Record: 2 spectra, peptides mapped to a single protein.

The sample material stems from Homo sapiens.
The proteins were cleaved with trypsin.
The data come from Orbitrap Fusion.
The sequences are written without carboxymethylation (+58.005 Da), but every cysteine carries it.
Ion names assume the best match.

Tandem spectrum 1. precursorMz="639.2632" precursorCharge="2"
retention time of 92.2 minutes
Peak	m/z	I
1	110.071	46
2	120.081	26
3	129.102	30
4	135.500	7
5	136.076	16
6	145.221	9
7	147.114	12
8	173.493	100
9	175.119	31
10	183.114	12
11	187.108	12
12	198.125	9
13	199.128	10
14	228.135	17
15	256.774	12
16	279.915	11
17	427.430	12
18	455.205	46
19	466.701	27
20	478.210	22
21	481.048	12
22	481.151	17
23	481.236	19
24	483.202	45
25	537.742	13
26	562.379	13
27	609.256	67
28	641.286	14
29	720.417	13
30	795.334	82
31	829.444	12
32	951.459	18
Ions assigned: y1+ 175.119 | y4+ 478.210 | y5+ 609.256 | y6+ 795.334 | y7++ 466.701 | b4+ 483.202 | a4+ 455.205 | immonium H 110.071 | immonium Y 136.076
Best candidate: [Gln->pyro-Glu]-QYAHWMAACR (near certain, 99%)

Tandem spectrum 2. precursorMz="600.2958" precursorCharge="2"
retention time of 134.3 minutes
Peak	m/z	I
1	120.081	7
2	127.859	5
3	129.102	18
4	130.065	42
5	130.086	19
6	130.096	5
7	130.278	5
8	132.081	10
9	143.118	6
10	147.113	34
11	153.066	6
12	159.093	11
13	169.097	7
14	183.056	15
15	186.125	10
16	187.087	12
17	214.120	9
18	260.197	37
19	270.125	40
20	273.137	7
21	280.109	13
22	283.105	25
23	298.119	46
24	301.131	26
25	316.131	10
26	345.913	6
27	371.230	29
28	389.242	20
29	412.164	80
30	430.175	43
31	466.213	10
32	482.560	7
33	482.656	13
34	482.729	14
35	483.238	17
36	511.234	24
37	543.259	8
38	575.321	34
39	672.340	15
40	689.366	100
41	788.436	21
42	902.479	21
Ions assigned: y1+ 147.113 | y2+ 260.197 | y3+ 389.242 | y4+ 575.321 | y5+ 689.366 | y6+ 788.436 | y7+ 902.479 | b2+ 298.119 | b3+ 412.164 | b4+ 511.234 | y1-H2O+ 129.102 | y1-NH3+ 130.086 | y3-H2O+ 371.230 | y5-NH3+ 672.340 | b2-H2O+ 280.109 | a2+ 270.125 | a4+ 483.238 | internal NV-CO 186.125 | internal NV 214.120 | internal WN-CO 273.137 | internal WN 301.131 | internal WE 316.131 | internal NWE 430.175 | internal NWEI 543.259 | immonium W 159.093
Best candidate: [Gln->pyro-Glu]-QWNVNWEIK (near certain, 99%)

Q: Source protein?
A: Fermitin family homolog 2 (FERMT2, Q96AC1).

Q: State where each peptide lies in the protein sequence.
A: QYAHWMAACR (463-472), QWNVNWEIK (614-622).

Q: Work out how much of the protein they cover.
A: 19 out of 680 residues (3%).